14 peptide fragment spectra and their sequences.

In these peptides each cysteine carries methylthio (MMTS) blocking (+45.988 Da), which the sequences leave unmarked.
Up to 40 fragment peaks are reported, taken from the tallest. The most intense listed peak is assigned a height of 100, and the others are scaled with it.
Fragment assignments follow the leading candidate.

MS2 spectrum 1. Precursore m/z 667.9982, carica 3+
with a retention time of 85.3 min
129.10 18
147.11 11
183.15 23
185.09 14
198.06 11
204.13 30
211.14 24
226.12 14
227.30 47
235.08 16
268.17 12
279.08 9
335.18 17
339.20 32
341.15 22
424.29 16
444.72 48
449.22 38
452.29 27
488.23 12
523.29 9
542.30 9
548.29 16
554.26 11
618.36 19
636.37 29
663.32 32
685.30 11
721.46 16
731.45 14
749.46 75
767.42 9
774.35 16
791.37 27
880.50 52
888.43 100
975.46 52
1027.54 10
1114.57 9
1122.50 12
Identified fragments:
| m/z | ion |
|---|---|
| 147.11 | y1 +K |
| 204.13 | y2 +G |
| 335.18 | y3 +M |
| 449.22 | y4 +N |
| 548.29 | y5 +V |
| 663.32 | y6 +D |
| 791.37 | y7 +Q |
| 888.43 | y8 +P |
| 444.72 | y8++ |
| 975.46 | y9 +S |
| 488.23 | y9++ |
| 1122.50 | y10 +M[Oxidation] |
| 211.14 | b2 +LP |
| 452.29 | b5 +LGA |
| 636.37 | b7 +PS |
| 749.46 | b8 +L |
| 880.50 | b9 +M |
| 1027.54 | b10 +M[Oxidation] |
| 1114.57 | b11 +S |
| 129.10 | y1-H2O |
| 774.35 | y7-NH3 |
| 618.36 | b7-H2O |
| 731.45 | b8-H2O |
| 183.15 | a2 |
| 424.29 | a5 |
| 721.46 | a8 |
| 185.09 | int(PS) |
| 226.12 | int(PQ) |
| 235.08 | int(M[Oxidation]S) |
| 268.17 | int(PLG) |
| 279.08 | int(MM[Oxidation]) |
| 339.20 | int(PLGA) |
| 341.15 | int(PQD) |
| 523.29 | int(PLGAPS) |
| 554.26 | int(PQDVN) |
| 685.30 | int(PQDVNM) |
Likeliest peptide: LPLGAPSLMM[Oxidation]SPQDVNMGK
Posterior probability: 0.98
Modifications: oxidation on M10
Cleavages seen: 14 of 18
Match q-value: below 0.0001

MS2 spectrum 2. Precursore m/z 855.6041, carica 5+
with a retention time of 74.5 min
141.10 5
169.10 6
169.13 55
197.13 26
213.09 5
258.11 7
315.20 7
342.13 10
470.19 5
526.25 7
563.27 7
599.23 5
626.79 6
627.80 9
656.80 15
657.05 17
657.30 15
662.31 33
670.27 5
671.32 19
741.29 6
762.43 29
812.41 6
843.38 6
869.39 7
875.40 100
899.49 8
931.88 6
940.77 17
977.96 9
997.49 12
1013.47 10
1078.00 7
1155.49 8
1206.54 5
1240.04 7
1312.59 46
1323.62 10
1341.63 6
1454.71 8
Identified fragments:
| m/z | ion |
|---|---|
| 315.20 | y3 +PAK |
| 762.43 | y7 |
| 899.49 | y8 +H |
| 812.41 | y14++ |
| 977.96 | y17++ +SED |
| 1013.47 | y18++ +A |
| 1078.00 | y19++ +E |
| 1206.54 | y21++ +EQ |
| 1312.59 | y23++ +PD |
| 875.40 | y23+++ |
| 940.77 | y25+++ +PV |
| 169.10 | b2 +AP |
| 526.25 | b5 +EDL |
| 997.49 | b9 |
| 563.27 | b10++ +Q |
| 627.80 | b11++ +E |
| 1341.63 | b12 +S |
| 671.32 | b12++ |
| 1454.71 | b13 +I |
| 1323.62 | b12-H2O |
| 662.31 | b12-H2O++ |
| 141.10 | a2 |
| 169.13 | int(PV-CO) |
| 197.13 | int(PV) |
| 213.09 | int(PD) |
| 258.11 | int(QE) |
| 342.13 | int(PED) |
| 470.19 | int(PDEQ) |
| 599.23 | int(PDEQE) |
| 670.27 | int(PDEQEA) |
Likeliest peptide: APEDLKDEVQESIPVPDEQEASEDHDEVMLHPVHNPAK
Posterior probability: 0.90
Modifications: none
Cleavages seen: 16 of 37
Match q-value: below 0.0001

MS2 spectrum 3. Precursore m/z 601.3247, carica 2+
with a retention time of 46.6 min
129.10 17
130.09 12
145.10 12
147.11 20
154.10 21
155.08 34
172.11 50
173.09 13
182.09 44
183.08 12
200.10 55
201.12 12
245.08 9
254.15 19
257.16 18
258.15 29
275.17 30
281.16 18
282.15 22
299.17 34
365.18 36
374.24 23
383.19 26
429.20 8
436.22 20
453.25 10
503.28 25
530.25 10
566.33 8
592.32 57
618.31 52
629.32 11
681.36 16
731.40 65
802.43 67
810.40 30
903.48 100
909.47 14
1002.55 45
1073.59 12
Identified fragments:
| m/z | ion |
|---|---|
| 147.11 | y1 +K |
| 275.17 | y2 +Q |
| 374.24 | y3 +V |
| 503.28 | y4 +E |
| 618.31 | y5 +D |
| 731.40 | y6 +I |
| 802.43 | y7 +A |
| 903.48 | y8 +T |
| 1002.55 | y9 +V |
| 1073.59 | y10 +A |
| 200.10 | b2 +QA |
| 299.17 | b3 +V |
| 129.10 | y1-H2O |
| 130.09 | y1-NH3 |
| 257.16 | y2-H2O |
| 258.15 | y2-NH3 |
| 182.09 | b2-H2O |
| 183.08 | b2-NH3 |
| 281.16 | b3-H2O |
| 282.15 | b3-NH3 |
| 383.19 | b4-NH3 |
| 453.25 | b5-H2O |
| 566.33 | b6-H2O |
| 681.36 | b7-H2O |
| 810.40 | b8-H2O |
| 909.47 | b9-H2O |
| 172.11 | a2 |
| 592.32 | precursor-H2O++ |
| 145.10 | int(TA-CO) |
| 155.08 | int(TA-H2O) |
| 173.09 | int(TA) |
| 201.12 | int(VT) |
| 245.08 | int(DE) |
| 429.20 | int(AIDE) |
Likeliest peptide: QAVTAIDEVQK
Posterior probability: 0.99
Modifications: none
Cleavages seen: 10 of 10
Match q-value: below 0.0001

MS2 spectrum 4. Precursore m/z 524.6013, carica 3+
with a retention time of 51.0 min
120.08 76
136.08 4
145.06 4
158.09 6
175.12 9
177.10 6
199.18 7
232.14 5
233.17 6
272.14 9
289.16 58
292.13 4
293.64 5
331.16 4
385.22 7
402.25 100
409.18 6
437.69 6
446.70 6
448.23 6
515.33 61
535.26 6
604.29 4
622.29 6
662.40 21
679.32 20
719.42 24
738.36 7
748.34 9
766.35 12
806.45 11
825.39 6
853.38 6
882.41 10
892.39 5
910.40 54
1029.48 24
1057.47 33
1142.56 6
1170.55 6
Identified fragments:
| m/z | ion |
|---|---|
| 175.12 | y1 +R |
| 232.14 | y2 +G |
| 289.16 | y3 +G |
| 402.25 | y4 +I |
| 515.33 | y5 +I |
| 662.40 | y6 +F |
| 719.42 | y7 +G |
| 806.45 | y8 +S |
| 448.23 | b3 +RQY |
| 535.26 | b4 +S |
| 622.29 | b5 +S |
| 679.32 | b6 +G |
| 766.35 | b7 +S |
| 853.38 | b8 +S |
| 910.40 | b9 +G |
| 1057.47 | b10 +F |
| 1170.55 | b11 +I |
| 158.09 | y1-NH3 |
| 272.14 | y3-NH3 |
| 385.22 | y4-NH3 |
| 604.29 | b5-H2O |
| 331.16 | b6-H2O++ |
| 748.34 | b7-H2O |
| 892.39 | b9-H2O |
| 446.70 | b9-H2O++ |
| 738.36 | a7 |
| 825.39 | a8 |
| 882.41 | a9 |
| 1029.48 | a10 |
| 1142.56 | a11 |
| 145.06 | int(SG) |
| 292.13 | int(QY) |
| 120.08 | imm. F |
| 136.08 | imm. Y |
Likeliest peptide: RQYSSGSSGFIIGGR
Posterior probability: 0.99
Modifications: none
Cleavages seen: 12 of 14
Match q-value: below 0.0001

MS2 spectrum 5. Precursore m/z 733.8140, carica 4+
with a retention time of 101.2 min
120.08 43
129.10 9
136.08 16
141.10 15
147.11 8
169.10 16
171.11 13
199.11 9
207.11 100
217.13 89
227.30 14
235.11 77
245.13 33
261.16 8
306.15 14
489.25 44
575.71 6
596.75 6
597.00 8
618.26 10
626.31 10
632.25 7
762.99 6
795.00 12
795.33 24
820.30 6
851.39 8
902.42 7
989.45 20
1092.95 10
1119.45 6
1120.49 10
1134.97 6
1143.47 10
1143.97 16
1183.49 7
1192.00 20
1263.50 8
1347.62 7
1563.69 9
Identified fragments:
| m/z | ion |
|---|---|
| 147.11 | y1 +K |
| 261.16 | y2 +N |
| 489.25 | y4 +PM |
| 245.13 | y4++ |
| 626.31 | y5 +H |
| 902.42 | y7 +FE |
| 989.45 | y8 +S |
| 1120.49 | y9 +M |
| 1347.62 | y12 +GGL |
| 1563.69 | y14 +SE |
| 1092.95 | y19++ |
| 1143.47 | y20++ +T |
| 1192.00 | y21++ +P |
| 795.00 | y21+++ |
| 235.11 | b2 +SF |
| 306.15 | b3 +A |
| 129.10 | y1-H2O |
| 1134.97 | y20-NH3++ |
| 1183.49 | y21-NH3++ |
| 207.11 | a2 |
| 141.10 | int(AP-CO) |
| 169.10 | int(AP) |
| 171.11 | int(GL) |
| 199.11 | int(PT) |
| 120.08 | imm. F |
| 795.33 | y21+++ 13C |
| 1143.97 | y20++ 13C |
Likeliest peptide: SFAPFPTGCMFHSEGGLMSFEHPMNK
Posterior probability: 0.99
Modifications: only the fixed ones
Cleavages seen: 14 of 25
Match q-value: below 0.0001

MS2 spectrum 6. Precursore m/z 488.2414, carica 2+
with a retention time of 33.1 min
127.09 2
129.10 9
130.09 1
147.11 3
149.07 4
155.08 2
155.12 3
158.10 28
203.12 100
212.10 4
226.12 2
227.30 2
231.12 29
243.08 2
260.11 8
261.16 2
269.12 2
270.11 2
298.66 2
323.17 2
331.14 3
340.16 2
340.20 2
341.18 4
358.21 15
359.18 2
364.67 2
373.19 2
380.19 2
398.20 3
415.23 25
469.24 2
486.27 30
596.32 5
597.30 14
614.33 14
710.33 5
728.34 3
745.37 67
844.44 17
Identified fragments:
| m/z | ion |
|---|---|
| 147.11 | y1 +K |
| 261.16 | y2 +N |
| 358.21 | y3 +P |
| 415.23 | y4 +G |
| 486.27 | y5 +A |
| 614.33 | y6 +Q |
| 745.37 | y7 +M |
| 373.19 | y7++ |
| 844.44 | y8 +V |
| 231.12 | b2 +MV |
| 129.10 | y1-H2O |
| 130.09 | y1-NH3 |
| 340.20 | y3-H2O |
| 341.18 | y3-NH3 |
| 398.20 | y4-NH3 |
| 469.24 | y5-NH3 |
| 597.30 | y6-NH3 |
| 728.34 | y7-NH3 |
| 364.67 | y7-NH3++ |
| 203.12 | a2 |
| 127.09 | int(GP-CO) |
| 155.08 | int(GP) |
| 212.10 | int(PN) |
| 226.12 | int(AGP) |
| 260.11 | int(MQ) |
| 269.12 | int(GPN) |
| 331.14 | int(MQA) |
| 340.16 | int(AGPN) |
| 359.18 | int(VMQ) |
Likeliest peptide: MVMQAGPNK
Posterior probability: 0.99
Modifications: none
Cleavages seen: 8 of 8
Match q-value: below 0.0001

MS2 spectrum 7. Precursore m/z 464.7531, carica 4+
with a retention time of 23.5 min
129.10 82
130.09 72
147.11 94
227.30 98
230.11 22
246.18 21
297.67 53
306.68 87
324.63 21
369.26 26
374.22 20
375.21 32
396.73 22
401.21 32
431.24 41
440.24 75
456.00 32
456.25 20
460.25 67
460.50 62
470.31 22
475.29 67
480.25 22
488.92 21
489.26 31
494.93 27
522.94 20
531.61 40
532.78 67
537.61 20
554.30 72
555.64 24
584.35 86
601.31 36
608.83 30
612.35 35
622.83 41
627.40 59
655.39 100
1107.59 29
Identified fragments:
| m/z | ion |
|---|---|
| 147.11 | y1 +K |
| 246.18 | y2 +V |
| 475.29 | y4 +TQ |
| 612.35 | y5 +H |
| 306.68 | y5++ |
| 375.21 | y6++ +H |
| 532.78 | y9++ +SVE |
| 601.31 | y10++ +H |
| 401.21 | y10+++ |
| 369.26 | b3 +RVL |
| 470.31 | b4 +T |
| 584.35 | b5 +N |
| 655.39 | b6 +A |
| 396.73 | b7++ +H |
| 440.24 | b8++ +S |
| 1107.59 | b10 +VE |
| 554.30 | b10++ |
| 622.83 | b11++ +H |
| 494.93 | b13+++ +HT |
| 537.61 | b14+++ +Q |
| 129.10 | y1-H2O |
| 130.09 | y1-NH3 |
| 297.67 | y5-H2O++ |
| 480.25 | y8-H2O++ |
| 431.24 | b8-H2O++ |
| 627.40 | a6 |
| 460.25 | precursor-H2O++++ |
| 460.50 | precursor-NH3++++ |
| 230.11 | int(TQ) |
Likeliest peptide: RVLTNAHSVEHHTQVK
Posterior probability: 0.99
Modifications: none
Cleavages seen: 12 of 15
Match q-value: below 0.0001

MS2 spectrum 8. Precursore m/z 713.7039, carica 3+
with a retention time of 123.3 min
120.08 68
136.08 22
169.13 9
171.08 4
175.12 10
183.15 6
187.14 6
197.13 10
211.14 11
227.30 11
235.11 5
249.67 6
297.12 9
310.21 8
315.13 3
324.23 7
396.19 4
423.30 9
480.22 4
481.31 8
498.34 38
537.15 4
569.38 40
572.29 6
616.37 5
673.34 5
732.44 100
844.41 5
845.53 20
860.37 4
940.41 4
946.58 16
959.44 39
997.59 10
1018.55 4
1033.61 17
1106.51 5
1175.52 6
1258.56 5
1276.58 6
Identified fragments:
| m/z | ion |
|---|---|
| 175.12 | y1 +R |
| 498.34 | y4 +PLI |
| 249.67 | y4++ |
| 569.38 | y5 +A |
| 732.44 | y6 +Y |
| 845.53 | y7 +L |
| 946.58 | y8 +T |
| 1033.61 | y9 +S |
| 197.13 | b2 +VP |
| 310.21 | b3 +I |
| 423.30 | b4 +I |
| 572.29 | b5 +C |
| 673.34 | b6 +T |
| 844.41 | b8 +GN |
| 959.44 | b9 +D |
| 1106.51 | b10 +F |
| 481.31 | y4-NH3 |
| 1175.52 | b11-H2O |
| 1276.58 | b12-H2O |
| 169.13 | a2 |
| 183.15 | int(PI-CO) |
| 211.14 | int(PI) |
| 235.11 | int(FS) |
| 324.23 | int(PII) |
| 120.08 | imm. F |
| 136.08 | imm. Y |
Likeliest peptide: VPIICTGNDFSTLYAPLIR
Posterior probability: 0.99
Modifications: only the fixed ones
Cleavages seen: 14 of 18
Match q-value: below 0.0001

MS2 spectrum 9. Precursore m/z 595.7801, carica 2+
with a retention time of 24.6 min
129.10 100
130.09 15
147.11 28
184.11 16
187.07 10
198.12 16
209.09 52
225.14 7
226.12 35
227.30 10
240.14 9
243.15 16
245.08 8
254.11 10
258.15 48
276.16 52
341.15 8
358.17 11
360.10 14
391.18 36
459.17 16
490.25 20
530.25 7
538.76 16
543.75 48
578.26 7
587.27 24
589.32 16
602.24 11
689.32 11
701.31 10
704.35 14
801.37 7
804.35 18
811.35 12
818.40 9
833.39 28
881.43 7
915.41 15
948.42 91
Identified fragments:
| m/z | ion |
|---|---|
| 147.11 | y1 +K |
| 276.16 | y2 +E |
| 391.18 | y3 +D |
| 490.25 | y4 +V |
| 589.32 | y5 +V |
| 704.35 | y6 +D |
| 833.39 | y7 +E |
| 948.42 | y8 +D |
| 538.76 | y9++ +K |
| 243.15 | b2 +NK |
| 358.17 | b3 +D |
| 602.24 | b5 +ED |
| 701.31 | b6 +V |
| 915.41 | b8 +VD |
| 129.10 | y1-H2O |
| 130.09 | y1-NH3 |
| 258.15 | y2-H2O |
| 530.25 | y9-NH3++ |
| 225.14 | b2-H2O |
| 226.12 | b2-NH3 |
| 341.15 | b3-NH3 |
| 587.27 | precursor-NH3++ |
| 245.08 | int(DE) |
| 360.10 | int(DED) |
| 459.17 | int(DEDV) |
Likeliest peptide: NKDEDVVDEK
Posterior probability: 0.99
Modifications: none
Cleavages seen: 9 of 9
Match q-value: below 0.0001

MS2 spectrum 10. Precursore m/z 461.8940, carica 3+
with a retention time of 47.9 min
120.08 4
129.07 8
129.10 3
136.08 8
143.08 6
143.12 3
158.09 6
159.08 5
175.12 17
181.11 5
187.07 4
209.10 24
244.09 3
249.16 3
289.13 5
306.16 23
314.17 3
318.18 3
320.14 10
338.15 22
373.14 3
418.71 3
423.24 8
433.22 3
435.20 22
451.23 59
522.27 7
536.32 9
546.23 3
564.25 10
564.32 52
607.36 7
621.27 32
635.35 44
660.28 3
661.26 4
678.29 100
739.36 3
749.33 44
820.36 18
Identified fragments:
| m/z | ion |
|---|---|
| 175.12 | y1 +R |
| 306.16 | y2 +M |
| 435.20 | y3 +E |
| 564.25 | y4 +E |
| 621.27 | y5 +G |
| 678.29 | y6 +G |
| 749.33 | y7 +A |
| 820.36 | y8 +A |
| 209.10 | b2 +HA |
| 338.15 | b3 +E |
| 451.23 | b4 +L |
| 564.32 | b5 +L |
| 635.35 | b6 +A |
| 318.18 | b6++ |
| 158.09 | y1-NH3 |
| 289.13 | y2-NH3 |
| 546.23 | y4-H2O |
| 660.28 | y6-H2O |
| 661.26 | y6-NH3 |
| 320.14 | b3-H2O |
| 433.22 | b4-H2O |
| 181.11 | a2 |
| 423.24 | a4 |
| 536.32 | a5 |
| 607.36 | a6 |
| 129.07 | int(AG) |
| 143.08 | int(AA) |
| 159.08 | int(GE-CO) |
| 187.07 | int(GE) |
| 244.09 | int(GGE) |
| 314.17 | int(AEL) |
| 373.14 | int(GGEE) |
Likeliest peptide: HAELLAAGGEEMR
Posterior probability: 0.99
Modifications: none
Cleavages seen: 11 of 12
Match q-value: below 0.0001

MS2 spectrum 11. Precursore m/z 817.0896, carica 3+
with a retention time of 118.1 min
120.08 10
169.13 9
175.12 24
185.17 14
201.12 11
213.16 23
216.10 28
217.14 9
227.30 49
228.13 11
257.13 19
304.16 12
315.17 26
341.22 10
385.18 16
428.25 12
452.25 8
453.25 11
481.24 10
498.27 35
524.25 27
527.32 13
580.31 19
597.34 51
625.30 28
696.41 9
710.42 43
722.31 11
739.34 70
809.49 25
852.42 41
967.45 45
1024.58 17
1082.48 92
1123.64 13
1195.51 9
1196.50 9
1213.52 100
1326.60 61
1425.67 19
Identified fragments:
| m/z | ion |
|---|---|
| 175.12 | y1 +R |
| 304.16 | y2 +E |
| 524.25 | y4 +GY |
| 625.30 | y5 +T |
| 739.34 | y6 +N |
| 852.42 | y7 +I |
| 967.45 | y8 +D |
| 1082.48 | y9 +D |
| 1213.52 | y10 +M |
| 1326.60 | y11 +L |
| 1425.67 | y12 +V |
| 257.13 | b3 +AGQ |
| 385.18 | b4 +Q |
| 498.27 | b5 +L |
| 597.34 | b6 +V |
| 710.42 | b7 +I |
| 809.49 | b8 +V |
| 1024.58 | b10 +SQ |
| 1123.64 | b11 +V |
| 722.31 | y6-NH3 |
| 1195.51 | y10-H2O |
| 1196.50 | y10-NH3 |
| 481.24 | b5-NH3 |
| 580.31 | b6-NH3 |
| 185.17 | int(LV-CO) |
| 213.16 | int(LV) |
| 216.10 | int(SQ) |
| 228.13 | int(QV) |
| 315.17 | int(VSQ) |
| 341.22 | int(QLV) |
| 428.25 | int(IVSQ) |
Likeliest peptide: AGQQLVIVSQVLMDDINTGYER
Posterior probability: 0.90
Modifications: none
Cleavages seen: 17 of 21
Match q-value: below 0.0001

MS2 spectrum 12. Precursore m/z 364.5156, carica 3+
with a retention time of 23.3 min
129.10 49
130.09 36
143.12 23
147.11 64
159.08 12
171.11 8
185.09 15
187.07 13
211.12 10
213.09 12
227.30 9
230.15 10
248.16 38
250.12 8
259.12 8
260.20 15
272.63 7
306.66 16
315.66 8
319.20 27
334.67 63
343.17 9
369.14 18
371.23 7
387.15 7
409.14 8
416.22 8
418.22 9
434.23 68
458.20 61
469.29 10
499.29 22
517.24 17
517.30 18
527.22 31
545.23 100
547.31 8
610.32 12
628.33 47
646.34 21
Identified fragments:
| m/z | ion |
|---|---|
| 147.11 | y1 +K |
| 248.16 | y2 +T |
| 319.20 | y3 +A |
| 434.23 | y4 +D |
| 547.31 | y5 +L |
| 343.17 | b3 +ARD |
| 458.20 | b4 +D |
| 545.23 | b5 +S |
| 129.10 | y1-H2O |
| 130.09 | y1-NH3 |
| 230.15 | y2-H2O |
| 416.22 | y4-H2O |
| 211.12 | b2-NH3 |
| 527.22 | b5-H2O |
| 517.24 | a5 |
| 159.08 | int(DA-CO) |
| 187.07 | int(DA) |
Likeliest peptide: ARDDSLDATK
Posterior probability: 0.99
Modifications: none
Cleavages seen: 7 of 9
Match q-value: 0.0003

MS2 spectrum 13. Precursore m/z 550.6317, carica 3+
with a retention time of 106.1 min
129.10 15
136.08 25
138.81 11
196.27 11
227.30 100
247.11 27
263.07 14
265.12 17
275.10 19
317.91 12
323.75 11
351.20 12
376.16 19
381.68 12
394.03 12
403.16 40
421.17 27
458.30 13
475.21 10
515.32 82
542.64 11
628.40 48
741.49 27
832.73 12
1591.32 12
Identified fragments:
| m/z | ion |
|---|---|
| 458.30 | y4 |
| 515.32 | y5 +G |
| 628.40 | y6 +I |
| 741.49 | y7 +L |
| 421.17 | b3 +EYQ |
| 129.10 | y1-H2O |
| 275.10 | b2-H2O |
| 403.16 | b3-H2O |
| 265.12 | a2 |
| 263.07 | int(DM[Oxidation]) |
| 376.16 | int(IDM[Oxidation]) |
| 136.08 | imm. Y |
Likeliest peptide: EYQIIDM[Oxidation]LIGPTLK
Posterior probability: 0.90
Modifications: oxidation on M7
Cleavages seen: 5 of 13
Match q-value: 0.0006

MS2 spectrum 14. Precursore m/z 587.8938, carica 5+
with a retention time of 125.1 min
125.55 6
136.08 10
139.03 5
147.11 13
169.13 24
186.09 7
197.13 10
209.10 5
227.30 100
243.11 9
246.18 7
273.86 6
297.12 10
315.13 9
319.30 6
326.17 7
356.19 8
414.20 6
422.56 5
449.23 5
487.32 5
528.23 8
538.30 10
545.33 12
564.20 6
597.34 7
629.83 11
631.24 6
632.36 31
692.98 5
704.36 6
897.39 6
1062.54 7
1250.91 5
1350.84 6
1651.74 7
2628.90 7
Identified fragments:
| m/z | ion |
|---|---|
| 147.11 | y1 +K |
| 246.18 | y2 +V |
| 545.33 | y5 +GEI |
| 632.36 | y6 +S |
| 1062.54 | y10 |
| 629.83 | y12++ +PV |
| 315.13 | b3 +EGQ |
| 414.20 | b4 +V |
| 297.12 | b3-H2O |
| 243.11 | int(GGQ) |
| 326.17 | int(PVE) |
| 356.19 | int(QLGG) |
| 528.23 | int(PVESD) |
| 136.08 | imm. Y |
Likeliest peptide: EGQVLCYIEQLGGQIPVESDVSGEIVK
Posterior probability: 0.90
Modifications: only the fixed ones
Cleavages seen: 8 of 26
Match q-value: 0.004

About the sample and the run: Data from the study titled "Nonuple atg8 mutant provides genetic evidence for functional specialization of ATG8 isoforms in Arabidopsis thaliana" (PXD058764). Sampled organism(s): Arabidopsis thaliana. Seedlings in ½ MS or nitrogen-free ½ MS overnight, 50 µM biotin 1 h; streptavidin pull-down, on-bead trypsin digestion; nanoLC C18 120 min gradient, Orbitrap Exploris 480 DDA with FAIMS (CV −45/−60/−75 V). Sample details: strain: Col-0; material: seedlings, 7-day-old; extract: streptavidin pull-down of biotinylated proteins, on-bead trypsin digest. The digest was prepared with trypsin. Which instrument and fragmentation? Orbitrap Exploris 480 and HCD.